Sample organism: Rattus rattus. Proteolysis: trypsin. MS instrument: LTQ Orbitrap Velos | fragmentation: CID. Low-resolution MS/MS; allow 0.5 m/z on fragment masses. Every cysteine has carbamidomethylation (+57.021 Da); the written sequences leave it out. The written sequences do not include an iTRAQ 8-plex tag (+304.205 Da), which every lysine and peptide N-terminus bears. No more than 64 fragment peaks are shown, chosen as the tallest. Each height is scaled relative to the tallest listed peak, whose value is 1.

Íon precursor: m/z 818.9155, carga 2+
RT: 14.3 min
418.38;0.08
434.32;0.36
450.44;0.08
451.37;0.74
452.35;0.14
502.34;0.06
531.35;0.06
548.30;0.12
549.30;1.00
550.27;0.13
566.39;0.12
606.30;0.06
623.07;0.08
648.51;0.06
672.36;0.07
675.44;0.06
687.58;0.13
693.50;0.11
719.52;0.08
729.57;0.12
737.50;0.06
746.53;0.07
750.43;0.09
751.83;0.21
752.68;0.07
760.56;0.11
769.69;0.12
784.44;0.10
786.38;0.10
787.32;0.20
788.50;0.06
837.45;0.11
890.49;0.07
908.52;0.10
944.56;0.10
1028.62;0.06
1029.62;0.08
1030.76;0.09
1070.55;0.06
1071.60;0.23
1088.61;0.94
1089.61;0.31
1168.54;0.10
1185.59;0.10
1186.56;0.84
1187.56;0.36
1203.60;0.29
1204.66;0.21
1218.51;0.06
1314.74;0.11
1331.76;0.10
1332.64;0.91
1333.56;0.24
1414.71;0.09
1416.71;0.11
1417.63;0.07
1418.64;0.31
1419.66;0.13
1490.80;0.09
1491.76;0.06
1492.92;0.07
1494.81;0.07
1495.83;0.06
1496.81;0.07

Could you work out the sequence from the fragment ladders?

Converting the precursor at m/z 818.9155 (2+) to neutral mass gives 1635.816 Da.

y series, read from the C-terminus, beginning at water plus a proton (19.018):
y1 451.37: +432.35 = K(+304.21)
y2 566.39: +115.02 = D
y3 729.57: +163.18 = Y
y? 944.56: +214.99 = a gap that could be N + T, or Q + S
y? 1088.61: +144.05 = a gap that could be G + S
y? 1203.60: +114.99 = D
Step from the last y ion to MH+: 433.22 = E with the terminal +304.21

b-ion series, N-terminus onward, starting at 1.007 (a proton):
b1 434.32: +433.31 = E with the terminal +304.21
b2 549.30: +114.98 = D
b3 606.30: +57.00 = G
b4 693.50: +87.20 = S
b5 750.43: +56.93 = G
b6 837.45: +87.02 = S
b7 908.52: +71.07 = A
b9 1186.56: +278.04 = a gap that could be D + Y, or F + M, or M + M(+15.99)
The whole peptide (MH+ - H2O) lies 432.25 above the last b ion, matching K(+304.21)

The peptide assignment is EDGSGSAYDK, for which the calculated mass is 1635.820 Da.

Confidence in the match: 99%
Fragment ions: 434.32 b1, 451.37 y1, 452.35 y1 13C, 531.35 b2-H2O, 548.30 y2-H2O, 549.30 b2, 550.27 b2 13C, 566.39 y2, 606.30 b3, 675.44 b4-H2O, 693.50 b4, 729.57 y3, 750.43 b5, 837.45 b6, 890.49 b7-H2O, 908.52 b7, 944.56 y6, 1070.55 y8-H2O, 1071.60 b8 or y8-NH3, 1088.61 y8, 1089.61 y8 13C, 1168.54 b9-H2O, 1185.59 y9-H2O, 1186.56 b9, 1187.56 b9 13C, 1203.60 y9, 1204.66 y9 13C